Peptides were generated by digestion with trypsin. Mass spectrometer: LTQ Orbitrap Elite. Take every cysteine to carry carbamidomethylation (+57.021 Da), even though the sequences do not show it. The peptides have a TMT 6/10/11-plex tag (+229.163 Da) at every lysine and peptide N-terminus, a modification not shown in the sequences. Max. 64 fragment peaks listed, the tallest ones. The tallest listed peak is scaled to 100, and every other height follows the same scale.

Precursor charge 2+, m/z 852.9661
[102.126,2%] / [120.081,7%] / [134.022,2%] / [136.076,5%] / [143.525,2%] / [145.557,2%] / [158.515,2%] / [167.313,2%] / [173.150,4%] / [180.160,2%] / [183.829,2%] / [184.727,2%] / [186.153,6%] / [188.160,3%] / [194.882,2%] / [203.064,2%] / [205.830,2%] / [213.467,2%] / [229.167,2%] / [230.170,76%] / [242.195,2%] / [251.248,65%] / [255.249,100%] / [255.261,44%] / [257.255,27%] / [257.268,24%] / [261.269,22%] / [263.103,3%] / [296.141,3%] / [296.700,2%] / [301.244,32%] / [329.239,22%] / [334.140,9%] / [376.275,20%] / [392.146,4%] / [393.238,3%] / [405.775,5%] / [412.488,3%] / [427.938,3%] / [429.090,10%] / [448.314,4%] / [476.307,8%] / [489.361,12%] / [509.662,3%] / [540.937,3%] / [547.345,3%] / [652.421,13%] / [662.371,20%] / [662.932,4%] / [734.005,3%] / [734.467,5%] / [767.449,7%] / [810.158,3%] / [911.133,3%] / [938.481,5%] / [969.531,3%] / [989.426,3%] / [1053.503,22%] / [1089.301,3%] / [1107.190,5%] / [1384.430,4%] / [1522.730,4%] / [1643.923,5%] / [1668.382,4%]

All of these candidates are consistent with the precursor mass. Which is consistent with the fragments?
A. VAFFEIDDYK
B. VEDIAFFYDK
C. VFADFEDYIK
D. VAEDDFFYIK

C
b and y ion matches: 3 for A, 2 for B, 10 for C and 5 for D.

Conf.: confident
Marked peaks:
376.275,y(1)
489.361,y(2)
652.421,y(3)
767.449,y(4)
329.239,b(1)
476.307,b(2)
547.345,b(3)
662.371,b(4)
938.481,b(6)
1053.503,b(7)
301.244,a(1)
448.314,a(2)
334.140,internal FAD
392.146,internal DFE
120.081,Imm-F
136.076,Imm-Y
230.170,intact tag